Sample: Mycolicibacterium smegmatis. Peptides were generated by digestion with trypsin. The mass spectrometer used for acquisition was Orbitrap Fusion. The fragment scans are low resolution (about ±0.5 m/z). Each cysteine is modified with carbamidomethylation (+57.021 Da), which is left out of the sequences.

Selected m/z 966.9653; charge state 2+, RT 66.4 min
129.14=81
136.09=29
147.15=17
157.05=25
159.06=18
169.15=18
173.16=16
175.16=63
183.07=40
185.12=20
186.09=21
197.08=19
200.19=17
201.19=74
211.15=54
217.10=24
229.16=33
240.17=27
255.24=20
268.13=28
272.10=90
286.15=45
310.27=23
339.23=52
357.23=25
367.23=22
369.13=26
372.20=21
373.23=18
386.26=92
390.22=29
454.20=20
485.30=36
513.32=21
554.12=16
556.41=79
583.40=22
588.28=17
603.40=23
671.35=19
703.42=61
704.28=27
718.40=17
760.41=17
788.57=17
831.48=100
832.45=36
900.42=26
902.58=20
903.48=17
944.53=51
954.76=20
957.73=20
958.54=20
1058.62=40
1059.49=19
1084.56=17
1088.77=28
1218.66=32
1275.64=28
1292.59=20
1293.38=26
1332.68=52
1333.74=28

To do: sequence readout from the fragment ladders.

Precursor record: m/z 966.9653 | charge 2+ | neutral mass 1931.916 Da.

From the C-terminus, the y series, with water plus one proton (19.018) as its origin:
y1 175.16: +156.14 = R
y2 272.10: +96.94 = P
y3 386.26: +114.16 = N
y4 485.30: +99.04 = V
y5 556.41: +71.11 = A
y6 703.42: +147.01 = F
y7 831.48: +128.06 = K/Q
y8 944.53: +113.05 = L/I
y9 1058.62: +114.09 = N
y10 1218.66: +160.04 = C(+57.02)
y11 1275.64: +56.98 = G
y12 1332.68: +57.04 = G
From the last y ion to the whole peptide (MH+): 600.24 = an unread stretch

From the N-terminus, the b series, with one proton (1.007) as its origin:
b2 229.16: +228.15 = a gap (could be D + L/I, or E + V, or M + P, or N + N, in either order)
b3 286.15: +56.99 = G

From b 286.15, y 1332.68 and the neutral mass: 315.10 = a gap (could be E + W, in either order)

Together the steps give {228.15}G{315.10}GGCNL(K/Q)FAVNPR, with each open stretch written as its mass. Each L may be isoleucine.

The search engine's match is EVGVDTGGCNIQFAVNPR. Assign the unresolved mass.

228.15 = EV (calculated 228.111)
315.10 = VDT (calculated 315.143)
Its calculated mass is 1931.916 Da, and the precursor gives 1931.916.

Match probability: 99%
Marked peaks: y7+ = 831.48; y3+ = 386.26; y2+ = 272.10; y5+ = 556.41; a2+ = 201.19; y1+ = 175.16; y6+ = 703.42; b2-H2O+ = 211.15; y12+ = 1332.68; y8+ = 944.53; b3+ = 286.15; y9+ = 1058.62; y7+ M+1 = 832.45; y4+ = 485.30; b2+ = 229.16; y10+ = 1218.66; y12+ M+1 = 1333.74; y11+ = 1275.64; b3-H2O+ = 268.13; y6+ M+1 = 704.28; y3-NH3+ = 369.13; y1-H2O+ = 157.05; a4+ = 357.23; b6-H2O+ = 583.40; b4-H2O+ = 367.23; y17++ = 902.58; y2-NH3+ = 255.24; y9+ M+1 = 1059.49; b11-H2O+ = 1084.56